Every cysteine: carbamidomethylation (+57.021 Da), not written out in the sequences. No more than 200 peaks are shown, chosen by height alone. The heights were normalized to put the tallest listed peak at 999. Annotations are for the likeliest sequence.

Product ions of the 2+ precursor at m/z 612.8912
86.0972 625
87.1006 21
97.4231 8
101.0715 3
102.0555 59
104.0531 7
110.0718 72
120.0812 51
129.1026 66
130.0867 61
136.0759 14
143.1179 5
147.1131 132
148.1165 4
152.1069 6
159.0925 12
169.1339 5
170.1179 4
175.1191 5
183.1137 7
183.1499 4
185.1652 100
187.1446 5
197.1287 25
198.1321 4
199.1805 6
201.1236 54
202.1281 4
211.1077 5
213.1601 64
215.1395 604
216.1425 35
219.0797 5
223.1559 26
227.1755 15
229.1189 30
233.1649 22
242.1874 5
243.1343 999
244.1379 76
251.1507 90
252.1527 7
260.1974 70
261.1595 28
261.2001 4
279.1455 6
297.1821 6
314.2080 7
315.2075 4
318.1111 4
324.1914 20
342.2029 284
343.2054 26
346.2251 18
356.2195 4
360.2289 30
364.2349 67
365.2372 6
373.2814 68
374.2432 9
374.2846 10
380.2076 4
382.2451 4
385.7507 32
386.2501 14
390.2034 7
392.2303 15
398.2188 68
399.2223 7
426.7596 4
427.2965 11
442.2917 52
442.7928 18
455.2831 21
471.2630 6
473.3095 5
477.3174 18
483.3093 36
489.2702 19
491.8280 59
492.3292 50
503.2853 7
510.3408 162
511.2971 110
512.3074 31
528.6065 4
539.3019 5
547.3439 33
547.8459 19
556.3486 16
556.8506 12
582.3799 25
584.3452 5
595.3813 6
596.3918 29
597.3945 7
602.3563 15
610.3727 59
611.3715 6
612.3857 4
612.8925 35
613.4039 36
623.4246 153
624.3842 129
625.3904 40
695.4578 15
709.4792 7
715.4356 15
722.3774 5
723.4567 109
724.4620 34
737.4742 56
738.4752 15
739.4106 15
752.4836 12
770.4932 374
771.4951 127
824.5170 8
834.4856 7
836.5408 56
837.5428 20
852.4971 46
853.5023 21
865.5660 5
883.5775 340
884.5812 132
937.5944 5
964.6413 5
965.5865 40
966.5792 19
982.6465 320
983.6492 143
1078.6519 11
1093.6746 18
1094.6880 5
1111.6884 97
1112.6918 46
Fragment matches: 147.1131 = y1 +K; 260.1974 = y2 +L; 373.2814 = y3 +L; 510.3408 = y4 +H; 623.4246 = y5 +L; 770.4932 = y6 +F; 385.7507 = y6++; 883.5775 = y7 +L; 442.2917 = y7++; 982.6465 = y8 +V; 491.8280 = y8++; 1111.6884 = y9 +E; 556.3486 = y9++; 243.1343 = b2 +LE; 342.2029 = b3 +V; 455.2831 = b4 +L; 602.3563 = b5 +F; 715.4356 = b6 +L; 852.4971 = b7 +H; 965.5865 = b8 +L; 129.1026 = y1-H2O; 130.0867 = y1-NH3; 242.1874 = y2-H2O; 492.3292 = y4-H2O; 1093.6746 = y9-H2O; 547.3439 = y9-H2O++; 324.1914 = b3-H2O; 584.3452 = b5-H2O; 834.4856 = b7-H2O; 215.1395 = a2; 314.2080 = a3; 427.2965 = a4; 937.5944 = a8; 612.8925 = prec++; 185.1652 = int VL-CO; 199.1805 = int LL-CO; 201.1236 = int EV-CO; 211.1077 = int EV-H2O; 213.1601 = int VL; 223.1559 = int LH-CO; 227.1755 = int LL; 229.1189 = int EV; 233.1649 = int LF-CO; 251.1507 = int LH; 261.1595 = int LF; 360.2289 = int VLF; 364.2349 = int LHL; 374.2432 = int LFL; 398.2188 = int FLH; 473.3095 = int VLFL; 477.3174 = int LHLL; 489.2702 = int EVLF; 511.2971 = int LFLH; 86.0972 = imm(L/I); 102.0555 = imm(E); 110.0718 = imm(H); 120.0812 = imm(F); 87.1006 = imm(L/I) isotope; 148.1165 = y1 isotope; 202.1281 = int EV-CO isotope; 216.1425 = a2 isotope; 244.1379 = b2 isotope; 252.1527 = int LH isotope; 261.2001 = y2 isotope; 343.2054 = b3 isotope; 365.2372 = int LHL isotope; 374.2846 = y3 isotope; 386.2501 = y6++ isotope; 399.2223 = int FLH isotope; 442.7928 = y7++ isotope; 512.3074 = int LFLH isotope; 547.8459 = y9-H2O++ isotope; 556.8506 = y9++ isotope; 613.4039 = prec++ isotope; 771.4951 = y6 isotope; 853.5023 = b7 isotope; 884.5812 = y7 isotope; 966.5792 = b8 isotope; 983.6492 = y8 isotope; 1094.6880 = y9-H2O isotope; 1112.6918 = y9 isotope
Best candidate: LEVLFLHLLK
Chance of being right: 0.99
Modifications: none
Elemental formula: C61H101N13O13
Theoretical neutral mass: 1223.7642 Da
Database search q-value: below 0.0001
Species: Photorhabdus laumondii

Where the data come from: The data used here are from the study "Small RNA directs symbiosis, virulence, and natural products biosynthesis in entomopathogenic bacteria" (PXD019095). The biological material was derived from Photorhabdus laumondii. Digestion protease: trypsin. The spectra were recorded on Q Exactive.